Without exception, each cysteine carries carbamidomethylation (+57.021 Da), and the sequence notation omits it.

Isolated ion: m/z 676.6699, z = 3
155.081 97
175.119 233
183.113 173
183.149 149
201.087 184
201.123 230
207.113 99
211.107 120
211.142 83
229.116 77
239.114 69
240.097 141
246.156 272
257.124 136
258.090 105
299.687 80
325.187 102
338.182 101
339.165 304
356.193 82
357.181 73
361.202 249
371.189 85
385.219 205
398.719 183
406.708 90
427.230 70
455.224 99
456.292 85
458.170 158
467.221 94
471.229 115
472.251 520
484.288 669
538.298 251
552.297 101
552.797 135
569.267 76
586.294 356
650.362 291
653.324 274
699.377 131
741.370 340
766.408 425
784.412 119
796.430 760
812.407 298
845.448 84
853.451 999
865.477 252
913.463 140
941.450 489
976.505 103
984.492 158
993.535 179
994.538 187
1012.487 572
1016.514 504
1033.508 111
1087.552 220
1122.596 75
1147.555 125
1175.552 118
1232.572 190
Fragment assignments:
175.12,y1
246.16,y2
472.25,y4
586.29,y5
699.38,y6
796.43,y7
398.72,y7 2+
853.45,y8
427.23,y8 2+
1016.51,y9
1087.55,y10
385.22,b3
484.29,b4
741.37,b6
371.19,b6 2+
812.41,b7
406.71,b7 2+
941.45,b8
471.23,b8 2+
1012.49,b9
1175.55,b10
1232.57,b11
455.22,y4-NH3
569.27,y5-NH3
456.29,a4
784.41,a7
984.49,a9
1147.56,a10
155.08,int. GP
201.09,int. AE
201.12,int. VE-CO
211.11,int. VE-H2O
229.12,int. VE
258.09,int. PC
325.19,int. PLN
458.17,int. PCAE
Rank 1: RVEVPCAEAYGPLNPEAR - 0.99
Chemical formula: C87H138N26O28S
Monoisotopic mass: 2026.9895 Da
Error: -0.8 ppm
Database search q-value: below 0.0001
Taxon: Ruegeria pomeroyi
Observed mass: 2026.988 Da
Order not shown by the fragments: R1-E3, P5-C6, P15-E16

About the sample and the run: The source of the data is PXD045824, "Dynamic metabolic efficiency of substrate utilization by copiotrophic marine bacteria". Organisms in this study: Alteromonas macleodii and Ruegeria pomeroyi DSS-3. The sample: strain: DSS-3; material: cells; medium: glucose + acetate. Cleavage enzyme: trypsin. The measurements were made on Orbitrap Fusion.